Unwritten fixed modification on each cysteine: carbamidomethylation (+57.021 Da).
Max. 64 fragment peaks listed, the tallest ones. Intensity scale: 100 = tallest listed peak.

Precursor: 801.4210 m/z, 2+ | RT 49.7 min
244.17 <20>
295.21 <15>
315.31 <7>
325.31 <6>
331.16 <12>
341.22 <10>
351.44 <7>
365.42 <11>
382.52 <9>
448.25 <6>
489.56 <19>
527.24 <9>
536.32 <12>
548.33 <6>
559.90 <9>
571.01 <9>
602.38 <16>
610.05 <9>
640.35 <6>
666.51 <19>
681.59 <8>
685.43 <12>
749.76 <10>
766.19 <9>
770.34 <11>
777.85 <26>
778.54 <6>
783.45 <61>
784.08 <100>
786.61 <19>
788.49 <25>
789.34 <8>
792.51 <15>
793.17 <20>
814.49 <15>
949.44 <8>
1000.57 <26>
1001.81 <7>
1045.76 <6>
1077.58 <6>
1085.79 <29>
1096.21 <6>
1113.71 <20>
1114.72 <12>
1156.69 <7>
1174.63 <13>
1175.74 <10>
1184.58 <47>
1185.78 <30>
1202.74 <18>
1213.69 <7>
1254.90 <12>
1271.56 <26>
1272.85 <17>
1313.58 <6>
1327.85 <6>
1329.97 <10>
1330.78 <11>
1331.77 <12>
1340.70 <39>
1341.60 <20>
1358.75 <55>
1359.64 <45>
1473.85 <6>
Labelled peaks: 331.16 y3, 602.38 y6, 788.49 y7, 1045.76 y9, 1174.63 y10, 1330.78 y11, 766.19 y13^2+, 685.43 b6, 814.49 b7, 1000.57 b8, 1113.71 b9, 1184.58 b10, 1271.56 b11, 1358.75 b12, 1313.58 y11-NH3, 1340.70 b12-H2O, 244.17 y2 or a3, 792.51 precursor-H2O^2+, 789.34 y7 isotope, 1114.72 b9 isotope, 1175.74 y10 isotope, 1331.77 y11 isotope, 1341.60 b12-H2O isotope, 1359.64 b12 isotope
Peptide: AISREQEWIASSPK (prob. 99%)
Molecular formula: C70H112N20O23; Calculated monoisotopic mass: 1600.8209 Da; Precursor error: +4.1 ppm; Bond coverage: 11 of 13; Taxon: Rhizobium leguminosarum; Order not fixed by the main ion series: I2-S3, P13-K14

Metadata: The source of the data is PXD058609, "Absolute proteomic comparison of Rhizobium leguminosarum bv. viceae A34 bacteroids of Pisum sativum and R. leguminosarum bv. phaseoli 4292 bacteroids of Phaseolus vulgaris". Experimental condition: material: root nodule bacteroids. The protease used was trypsin. Acquisition details: instrument LTQ Orbitrap, fragmentation CID. Low-resolution MS/MS; allow 0.5 m/z on fragment masses.